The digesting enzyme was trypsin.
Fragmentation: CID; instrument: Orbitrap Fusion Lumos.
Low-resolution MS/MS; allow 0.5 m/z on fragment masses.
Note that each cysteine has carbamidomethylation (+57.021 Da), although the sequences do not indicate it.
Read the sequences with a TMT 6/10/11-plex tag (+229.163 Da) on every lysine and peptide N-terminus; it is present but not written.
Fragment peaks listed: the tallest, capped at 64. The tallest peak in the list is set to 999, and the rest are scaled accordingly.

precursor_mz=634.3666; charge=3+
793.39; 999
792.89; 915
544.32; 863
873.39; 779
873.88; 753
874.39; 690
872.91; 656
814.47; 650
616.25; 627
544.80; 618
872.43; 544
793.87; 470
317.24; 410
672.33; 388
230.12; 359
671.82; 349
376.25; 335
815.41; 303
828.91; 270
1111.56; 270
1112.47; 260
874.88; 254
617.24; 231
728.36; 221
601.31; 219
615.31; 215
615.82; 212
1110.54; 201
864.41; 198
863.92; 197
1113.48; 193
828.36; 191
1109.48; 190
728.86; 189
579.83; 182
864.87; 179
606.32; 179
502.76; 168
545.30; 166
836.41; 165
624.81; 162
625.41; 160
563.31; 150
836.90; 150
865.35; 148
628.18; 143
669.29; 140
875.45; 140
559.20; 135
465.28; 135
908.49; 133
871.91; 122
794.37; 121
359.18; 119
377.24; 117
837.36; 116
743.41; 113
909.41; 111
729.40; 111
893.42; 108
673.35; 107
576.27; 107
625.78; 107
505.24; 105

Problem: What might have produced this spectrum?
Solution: SPSNKDAALLEAAR (very high, 99%)

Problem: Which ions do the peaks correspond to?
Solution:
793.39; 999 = none
792.89; 915 = y13^2 or b11^2
544.32; 863 = b6^2
873.39; 779 = none
873.88; 753 = none
874.39; 690 = none
872.91; 656 = none
814.47; 650 = y8
616.25; 627 = none
544.80; 618 = none
872.43; 544 = none
793.87; 470 = none
317.24; 410 = y3 or b1
672.33; 388 = y6
230.12; 359 = none
671.82; 349 = b9^2
376.25; 335 = none
815.41; 303 = y8 isotope
828.91; 270 = b12^2
1111.56; 270 = none
1112.47; 260 = none
874.88; 254 = none
617.24; 231 = none
728.36; 221 = b10^2
601.31; 219 = none
615.31; 215 = none
615.82; 212 = b8^2
1110.54; 201 = none
864.41; 198 = b13^2
863.92; 197 = none
1113.48; 193 = none
828.36; 191 = none
1109.48; 190 = none
728.86; 189 = none
579.83; 182 = b7^2
864.87; 179 = none
606.32; 179 = none
502.76; 168 = none
545.30; 166 = none
836.41; 165 = none
624.81; 162 = none
625.41; 160 = none
563.31; 150 = none
836.90; 150 = none
865.35; 148 = none
628.18; 143 = none
669.29; 140 = none
875.45; 140 = none
559.20; 135 = y5
465.28; 135 = y9^2
908.49; 133 = none
871.91; 122 = none
794.37; 121 = none
359.18; 119 = none
377.24; 117 = none
837.36; 116 = none
743.41; 113 = y7
909.41; 111 = none
729.40; 111 = none
893.42; 108 = none
673.35; 107 = y6 isotope
576.27; 107 = none
625.78; 107 = none
505.24; 105 = none